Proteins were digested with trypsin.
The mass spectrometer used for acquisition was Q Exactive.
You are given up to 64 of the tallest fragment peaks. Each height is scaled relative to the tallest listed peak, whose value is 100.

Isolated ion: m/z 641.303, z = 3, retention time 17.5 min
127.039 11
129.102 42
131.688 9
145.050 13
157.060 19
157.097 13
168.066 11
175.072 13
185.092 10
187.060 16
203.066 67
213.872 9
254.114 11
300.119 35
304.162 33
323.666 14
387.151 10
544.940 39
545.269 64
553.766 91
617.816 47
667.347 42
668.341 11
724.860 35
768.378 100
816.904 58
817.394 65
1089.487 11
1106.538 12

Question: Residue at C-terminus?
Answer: The residue is arginine (R).

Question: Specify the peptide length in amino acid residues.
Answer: 17 residues.

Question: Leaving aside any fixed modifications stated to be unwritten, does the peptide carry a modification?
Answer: No modification to report.

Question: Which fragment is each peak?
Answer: internal SP-CO = 157.097 | a2 = 175.072 | internal SP = 185.092 | b2 = 203.066 | internal DSP = 300.119 | y2 = 304.162 | y5²⁺ = 323.666 | b4 = 387.151 | y14³⁺ = 544.940 | y14³⁺ 13C = 545.269 | y9²⁺ = 553.766 | y10²⁺ = 617.816 | y11²⁺ = 667.347 | y12²⁺ = 724.860 | y13²⁺ = 768.378 | y14²⁺ = 816.904

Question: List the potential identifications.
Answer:
#1 SDSPSDVKPSFEGREER: almost certain